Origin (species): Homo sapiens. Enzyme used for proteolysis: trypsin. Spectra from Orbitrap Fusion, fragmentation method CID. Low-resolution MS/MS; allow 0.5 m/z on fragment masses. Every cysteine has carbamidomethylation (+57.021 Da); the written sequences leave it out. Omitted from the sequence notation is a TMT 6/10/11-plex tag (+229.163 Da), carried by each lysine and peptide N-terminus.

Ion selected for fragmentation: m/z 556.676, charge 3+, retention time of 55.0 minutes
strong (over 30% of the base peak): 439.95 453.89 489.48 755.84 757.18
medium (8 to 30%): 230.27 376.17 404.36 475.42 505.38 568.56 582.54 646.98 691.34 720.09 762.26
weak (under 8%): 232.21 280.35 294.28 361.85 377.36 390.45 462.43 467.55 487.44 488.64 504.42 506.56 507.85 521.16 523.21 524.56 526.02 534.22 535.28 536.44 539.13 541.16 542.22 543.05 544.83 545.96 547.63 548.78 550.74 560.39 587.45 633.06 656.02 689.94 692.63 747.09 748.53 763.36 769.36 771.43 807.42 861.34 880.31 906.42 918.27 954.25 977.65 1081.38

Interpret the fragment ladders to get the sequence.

Taking the precursor at m/z 556.676 with its charge of 3+, we get a neutral mass of 1667.006 Da.

From the C-terminus, the y series, with water plus one proton (19.018) as its origin:
y1 376.17: +357.15 = K(+229.16)
y2 505.38: +129.21 = E
y3 691.34: +185.96 = W
y4 762.26: +70.92 = A
y(n) 1081.38: +319.12 = a mass that would fit R + Y
Interval from the last y ion to the full peptide (MH+): 586.63 = K(+229.16) with the terminal +229.16

From the N-terminus, the b series, with one proton (1.007) as its origin:
b1 587.45: +586.44 = K(+229.16) with the terminal +229.16
b(n) 906.42: +318.97 = a mass that would fit R + Y
b(n) 977.65: +71.23 = A
Step from the final b ion to the whole peptide (MH+ - H2O): 672.35 = a stretch of undetermined residues

Result: K<318.97>AWEK, incomplete where a mass is shown.

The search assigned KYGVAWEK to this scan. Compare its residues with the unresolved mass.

318.97 = YGV (calculated 319.153)
The peptide's calculated mass is 1667.002 Da.

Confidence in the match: almost certain
Peak assignments: 294.28 b1++, 376.17 y1, 377.36 y1 isotope, 404.36 b3++, 453.89 b4++, 489.48 b5++, 505.38 y2, 506.56 y2 isotope, 541.16 y7++, 582.54 b6++, 587.45 b1, 646.98 b7++, 691.34 y3, 762.26 y4, 763.36 y4 isotope, 906.42 b4, 977.65 b5, 1081.38 y7